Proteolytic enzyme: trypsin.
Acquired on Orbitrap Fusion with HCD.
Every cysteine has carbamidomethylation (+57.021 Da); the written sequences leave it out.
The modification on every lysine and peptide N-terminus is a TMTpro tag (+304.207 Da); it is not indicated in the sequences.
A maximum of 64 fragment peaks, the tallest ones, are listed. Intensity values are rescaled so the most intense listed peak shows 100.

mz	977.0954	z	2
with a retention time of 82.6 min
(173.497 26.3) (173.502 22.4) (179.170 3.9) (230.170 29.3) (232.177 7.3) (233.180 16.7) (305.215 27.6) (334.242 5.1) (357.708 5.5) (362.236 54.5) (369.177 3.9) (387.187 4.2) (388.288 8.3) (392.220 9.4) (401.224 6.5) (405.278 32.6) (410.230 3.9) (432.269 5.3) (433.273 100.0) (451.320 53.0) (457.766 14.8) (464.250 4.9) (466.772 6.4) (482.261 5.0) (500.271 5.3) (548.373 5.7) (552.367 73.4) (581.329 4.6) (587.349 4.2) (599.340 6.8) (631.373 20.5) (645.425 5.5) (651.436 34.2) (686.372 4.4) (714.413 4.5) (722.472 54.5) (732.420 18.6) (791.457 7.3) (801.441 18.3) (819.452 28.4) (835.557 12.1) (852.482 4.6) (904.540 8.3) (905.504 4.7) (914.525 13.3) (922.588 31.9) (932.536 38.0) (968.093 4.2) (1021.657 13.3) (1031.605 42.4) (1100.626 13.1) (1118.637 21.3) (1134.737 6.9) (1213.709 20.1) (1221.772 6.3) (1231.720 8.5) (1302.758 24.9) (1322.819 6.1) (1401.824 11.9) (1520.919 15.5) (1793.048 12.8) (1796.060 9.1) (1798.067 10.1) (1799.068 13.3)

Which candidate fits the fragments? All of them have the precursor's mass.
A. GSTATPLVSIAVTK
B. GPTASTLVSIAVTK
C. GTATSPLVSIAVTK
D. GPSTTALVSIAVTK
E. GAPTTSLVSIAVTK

Option: E; peptide: GAPTTSLVSIAVTK.

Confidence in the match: 99%
What each peak is: 433.273 = b2; 552.367 = y2; 362.236 = b1; 722.472 = y4; 451.320 = y1; 1031.605 = b8; 932.536 = b7; 651.436 = y3; 405.278 = a2; 922.588 = y6; 819.452 = b6; 305.215 = whole tag; 1302.758 = b11; 1118.637 = b9; 631.373 = b4; 1213.709 = b10-H2O; 732.420 = b5; 801.441 = b6-H2O; 1520.919 = y12; 914.525 = b7-H2O; 1021.657 = y7; 1100.626 = b9-H2O; 835.557 = y5; 1401.824 = b12; 1231.720 = b10; 904.540 = a7; 791.457 = a6; 1134.737 = y8; 599.340 = internal PTTSLV; 1221.772 = y9; 1322.819 = y10; 500.271 = internal PTTSL; 334.242 = a1; 714.413 = b5-H2O; 968.093 = precursor-H2O++; 387.187 = internal PTTS